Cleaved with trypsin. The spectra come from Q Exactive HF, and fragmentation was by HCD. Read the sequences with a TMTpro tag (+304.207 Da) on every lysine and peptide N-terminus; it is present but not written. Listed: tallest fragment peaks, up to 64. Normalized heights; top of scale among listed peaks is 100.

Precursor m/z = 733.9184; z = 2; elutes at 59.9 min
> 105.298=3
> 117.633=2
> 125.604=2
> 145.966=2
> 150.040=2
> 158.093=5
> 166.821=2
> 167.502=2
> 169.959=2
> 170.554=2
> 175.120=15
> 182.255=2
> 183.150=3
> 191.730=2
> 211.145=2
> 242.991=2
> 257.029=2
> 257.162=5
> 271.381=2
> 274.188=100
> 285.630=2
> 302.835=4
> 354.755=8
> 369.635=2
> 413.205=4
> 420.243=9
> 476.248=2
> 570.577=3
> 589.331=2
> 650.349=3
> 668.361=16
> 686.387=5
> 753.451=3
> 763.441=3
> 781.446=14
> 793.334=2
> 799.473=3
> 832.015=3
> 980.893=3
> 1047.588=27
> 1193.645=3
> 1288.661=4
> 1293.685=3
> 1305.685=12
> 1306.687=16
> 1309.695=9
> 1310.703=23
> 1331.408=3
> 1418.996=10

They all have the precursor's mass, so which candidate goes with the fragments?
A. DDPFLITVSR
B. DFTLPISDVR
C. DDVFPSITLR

Chosen: B (DFTLPISDVR). Matched b and y ions per candidate: 3 for A, 11 for B and 3 for C.

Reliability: almost certain
Interpreted peaks: 274.188 is y2 | 1047.588 is y9 | 668.361 is b3 | 175.120 is y1 | 781.446 is b4 | 420.243 is b1 | 686.387 is y6 | 257.162 is y2-NH3 | 158.093 is y1-NH3 | 413.205 is internal PISD | 650.349 is b3-H2O | 753.451 is a4 | 763.441 is b4-H2O | 1193.645 is b8 | 799.473 is y7 | 183.150 is internal LP-CO | 476.248 is y4 | 211.145 is internal LP | 589.331 is y5